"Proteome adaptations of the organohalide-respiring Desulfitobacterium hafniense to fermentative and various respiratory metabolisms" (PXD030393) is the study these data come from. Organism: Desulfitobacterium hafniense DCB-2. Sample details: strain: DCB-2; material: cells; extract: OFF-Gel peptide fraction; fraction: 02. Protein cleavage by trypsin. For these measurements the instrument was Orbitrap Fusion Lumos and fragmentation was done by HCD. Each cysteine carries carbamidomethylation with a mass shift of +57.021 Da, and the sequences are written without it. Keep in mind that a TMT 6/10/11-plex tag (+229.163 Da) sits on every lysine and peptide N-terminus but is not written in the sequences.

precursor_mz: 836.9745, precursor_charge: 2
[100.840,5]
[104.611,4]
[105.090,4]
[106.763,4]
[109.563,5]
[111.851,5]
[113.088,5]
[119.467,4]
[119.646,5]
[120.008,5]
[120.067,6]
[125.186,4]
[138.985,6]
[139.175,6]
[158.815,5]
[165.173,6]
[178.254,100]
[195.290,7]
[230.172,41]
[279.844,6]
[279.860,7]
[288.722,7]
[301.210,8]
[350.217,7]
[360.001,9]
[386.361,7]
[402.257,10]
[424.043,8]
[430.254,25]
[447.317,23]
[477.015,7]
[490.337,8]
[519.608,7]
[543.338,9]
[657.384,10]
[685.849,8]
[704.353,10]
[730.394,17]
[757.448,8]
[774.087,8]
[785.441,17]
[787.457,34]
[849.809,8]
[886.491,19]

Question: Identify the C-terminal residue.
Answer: Lysine, K.

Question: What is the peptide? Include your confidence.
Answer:
  AELNQTPQDAK	near certain, 99%

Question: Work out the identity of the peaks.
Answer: 230.172 is tag ion | 301.210 is b1 | 402.257 is a2 | 430.254 is b2 | 447.317 is y2 | 543.338 is b3 | 657.384 is b4 | 757.448 is a5 | 785.441 is b5 | 787.457 is y5 | 886.491 is b6

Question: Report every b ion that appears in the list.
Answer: b1, b2, b3, b4, b5 and b6.